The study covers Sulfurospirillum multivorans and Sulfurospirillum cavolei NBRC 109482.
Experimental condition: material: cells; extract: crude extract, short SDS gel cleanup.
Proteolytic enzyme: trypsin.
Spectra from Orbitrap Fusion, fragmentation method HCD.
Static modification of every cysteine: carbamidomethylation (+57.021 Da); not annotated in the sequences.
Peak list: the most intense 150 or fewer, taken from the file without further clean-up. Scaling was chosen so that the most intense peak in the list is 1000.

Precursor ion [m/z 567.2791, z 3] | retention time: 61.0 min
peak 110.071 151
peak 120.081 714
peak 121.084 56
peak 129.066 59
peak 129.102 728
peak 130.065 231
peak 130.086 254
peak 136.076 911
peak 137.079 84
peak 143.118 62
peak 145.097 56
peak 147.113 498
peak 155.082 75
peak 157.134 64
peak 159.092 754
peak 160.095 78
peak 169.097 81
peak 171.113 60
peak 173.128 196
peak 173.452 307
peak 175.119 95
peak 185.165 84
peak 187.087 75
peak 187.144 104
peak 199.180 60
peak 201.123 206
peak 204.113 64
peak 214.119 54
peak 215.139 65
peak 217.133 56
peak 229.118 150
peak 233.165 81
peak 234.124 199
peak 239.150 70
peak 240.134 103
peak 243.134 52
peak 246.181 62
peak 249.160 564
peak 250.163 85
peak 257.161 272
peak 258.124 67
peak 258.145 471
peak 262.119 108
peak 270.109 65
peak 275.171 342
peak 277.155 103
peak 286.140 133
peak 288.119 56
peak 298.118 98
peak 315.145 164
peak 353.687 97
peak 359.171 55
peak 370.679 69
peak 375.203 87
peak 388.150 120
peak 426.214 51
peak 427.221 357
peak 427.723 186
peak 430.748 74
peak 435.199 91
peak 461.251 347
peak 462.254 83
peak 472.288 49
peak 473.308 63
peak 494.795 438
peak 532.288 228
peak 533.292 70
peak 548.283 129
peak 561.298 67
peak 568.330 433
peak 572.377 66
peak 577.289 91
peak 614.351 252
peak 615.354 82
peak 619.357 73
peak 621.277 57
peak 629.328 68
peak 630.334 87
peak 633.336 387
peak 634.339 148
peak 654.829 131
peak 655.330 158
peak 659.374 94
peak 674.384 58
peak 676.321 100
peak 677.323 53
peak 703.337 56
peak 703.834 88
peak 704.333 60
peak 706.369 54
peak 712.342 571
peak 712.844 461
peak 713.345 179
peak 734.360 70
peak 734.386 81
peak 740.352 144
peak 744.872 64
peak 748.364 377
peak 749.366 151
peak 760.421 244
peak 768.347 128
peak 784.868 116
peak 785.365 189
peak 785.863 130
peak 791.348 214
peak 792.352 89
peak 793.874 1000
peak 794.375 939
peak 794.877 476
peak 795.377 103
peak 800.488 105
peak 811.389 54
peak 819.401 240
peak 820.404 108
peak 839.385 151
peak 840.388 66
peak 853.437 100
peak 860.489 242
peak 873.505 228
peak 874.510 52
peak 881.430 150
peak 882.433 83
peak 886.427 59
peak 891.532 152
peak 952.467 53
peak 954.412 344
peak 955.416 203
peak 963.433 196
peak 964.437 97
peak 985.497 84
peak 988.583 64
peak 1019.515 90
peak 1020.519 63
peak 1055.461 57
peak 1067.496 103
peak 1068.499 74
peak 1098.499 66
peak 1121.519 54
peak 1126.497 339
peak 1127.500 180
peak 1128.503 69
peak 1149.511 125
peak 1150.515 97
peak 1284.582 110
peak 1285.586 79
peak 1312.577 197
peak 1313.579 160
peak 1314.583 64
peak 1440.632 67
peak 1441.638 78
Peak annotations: [(147.11, "y_1 +K"), (275.17, "y_2 +Q"), (461.25, "y_3 +W"), (532.29, "y_4 +A"), (633.34, "y_5 +T"), (748.36, "y_6 +D"), (819.40, "y_7 +A"), (654.83, "y_10++ +RWF"), (712.34, "y_11++ +D"), (793.87, "y_12++ +Y"), (277.16, "b_2 +IY"), (548.28, "b_4 +DR"), (734.36, "b_5 +W"), (881.43, "b_6 +F"), (952.47, "b_7 +A"), (1067.50, "b_8 +D"), (129.10, "y_1-H2O"), (130.09, "y_1-NH3"), (257.16, "y_2-H2O"), (258.15, "y_2-NH3"), (703.34, "y_11-H2O++"), (703.83, "y_11-NH3++"), (784.87, "y_12-H2O++"), (785.37, "y_12-NH3++"), (359.17, "b_5-NH3++"), (249.16, "a_2"), (706.37, "a_5"), (853.44, "a_6"), (258.12, "internal-AW"), (270.11, "internal-ADT-H2O"), (288.12, "internal-ADT"), (315.15, "internal-WQ"), (435.20, "internal-YDR"), (621.28, "internal-YDRW"), (120.08, "immonium F"), (136.08, "immonium Y"), (159.09, "immonium W"), (121.08, "immonium F 13C"), (137.08, "immonium Y 13C"), (160.10, "immonium W 13C"), (250.16, "a_2 13C"), (462.25, "y_3 13C"), (533.29, "y_4 13C"), (634.34, "y_5 13C"), (655.33, "y_10++ 13C"), (704.33, "y_11-NH3++ 13C"), (712.84, "y_11++ 13C"), (713.35, "y_11++ 13C2"), (749.37, "y_6 13C"), (785.86, "y_12-NH3++ 13C"), (794.38, "y_12++ 13C"), (794.88, "y_12++ 13C2"), (795.38, "y_12++ 13C3"), (820.40, "y_7 13C"), (882.43, "b_6 13C"), (1068.50, "b_8 13C")]
Best match: IYDRWFADTAWQK
Estimated confidence: 99%
Mods: none | Elemental formula: C81H110N20O21 | Precursor error: +0.0 ppm | Backbone bonds with an ion: 12 of 12 | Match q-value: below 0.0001 | Source protein: Glutamine-binding periplasmic protein (SMUL_0182, A0AA86AJM3) | Residues: 251-263 | Taxon: Sulfurospirillum multivorans | Stretches of unproven order: none
Further peaks fit a co-eluting peptide: NFLTAIAEGAK/2 at m/z 567.81, with b_2 262.12, b_3 375.20, y_7 659.37, y_8 760.42, y_9 873.51